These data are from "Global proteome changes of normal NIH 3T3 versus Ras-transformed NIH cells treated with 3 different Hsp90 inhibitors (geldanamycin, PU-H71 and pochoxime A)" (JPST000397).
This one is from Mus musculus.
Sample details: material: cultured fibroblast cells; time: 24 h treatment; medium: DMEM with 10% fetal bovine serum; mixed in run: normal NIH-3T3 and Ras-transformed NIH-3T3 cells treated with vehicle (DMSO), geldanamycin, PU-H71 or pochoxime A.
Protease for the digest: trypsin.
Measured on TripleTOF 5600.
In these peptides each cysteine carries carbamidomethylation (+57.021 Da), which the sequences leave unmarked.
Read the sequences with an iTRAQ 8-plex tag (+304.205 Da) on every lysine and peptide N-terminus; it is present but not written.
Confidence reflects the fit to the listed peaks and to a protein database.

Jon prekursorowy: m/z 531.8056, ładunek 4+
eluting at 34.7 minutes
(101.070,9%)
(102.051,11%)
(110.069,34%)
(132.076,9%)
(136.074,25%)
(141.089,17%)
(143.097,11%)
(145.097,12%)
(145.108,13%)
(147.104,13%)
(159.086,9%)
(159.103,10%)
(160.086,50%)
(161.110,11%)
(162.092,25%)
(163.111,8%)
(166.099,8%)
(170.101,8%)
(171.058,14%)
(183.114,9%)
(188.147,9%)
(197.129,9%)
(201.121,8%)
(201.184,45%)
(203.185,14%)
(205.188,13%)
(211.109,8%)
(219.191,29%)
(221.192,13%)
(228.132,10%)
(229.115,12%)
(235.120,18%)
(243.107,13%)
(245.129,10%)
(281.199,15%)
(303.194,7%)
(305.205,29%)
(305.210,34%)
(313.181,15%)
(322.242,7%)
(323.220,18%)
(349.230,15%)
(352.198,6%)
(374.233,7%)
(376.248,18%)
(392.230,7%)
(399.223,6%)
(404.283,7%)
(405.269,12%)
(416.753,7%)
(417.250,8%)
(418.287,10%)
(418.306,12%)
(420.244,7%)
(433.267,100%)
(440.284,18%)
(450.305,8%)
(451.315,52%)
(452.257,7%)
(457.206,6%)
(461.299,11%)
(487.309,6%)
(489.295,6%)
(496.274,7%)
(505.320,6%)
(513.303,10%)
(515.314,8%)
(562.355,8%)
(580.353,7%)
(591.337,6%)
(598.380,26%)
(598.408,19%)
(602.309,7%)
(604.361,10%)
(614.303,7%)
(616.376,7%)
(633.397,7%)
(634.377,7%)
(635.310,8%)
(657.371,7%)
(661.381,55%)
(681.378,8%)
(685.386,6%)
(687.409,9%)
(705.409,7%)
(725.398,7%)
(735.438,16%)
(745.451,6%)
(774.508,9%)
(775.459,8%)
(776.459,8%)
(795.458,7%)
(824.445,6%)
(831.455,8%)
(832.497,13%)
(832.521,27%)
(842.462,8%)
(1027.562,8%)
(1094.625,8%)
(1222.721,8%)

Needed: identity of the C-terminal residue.
K, lysine.

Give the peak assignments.
* 451.315 = y1 +K
* 598.380 = y2 +F
* 735.438 = y3 +H
* 832.497 = y4 +P
* 416.753 = y4²⁺
* 433.267 = b1 +Q
* 661.381 = b3 +VE
* 515.314 = b2-NH3
* 405.269 = a1
* 633.397 = a3
* 101.070 = immonium Q
* 110.069 = immonium H
* 136.074 = immonium Y
* 305.210 = whole tag

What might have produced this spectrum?
QVEILNQYPHFK
Est. probability: 99%
Other candidates: none in contention

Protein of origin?
Epoxide hydrolase 1 (Ephx1, Q9D379), residues 106 to 117.

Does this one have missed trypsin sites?
The peptide contains none.

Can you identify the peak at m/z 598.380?
m/z 598.380 represents y2, namely the last 2 residues (FK), charge 1+.

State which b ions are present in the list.
b1 and b3.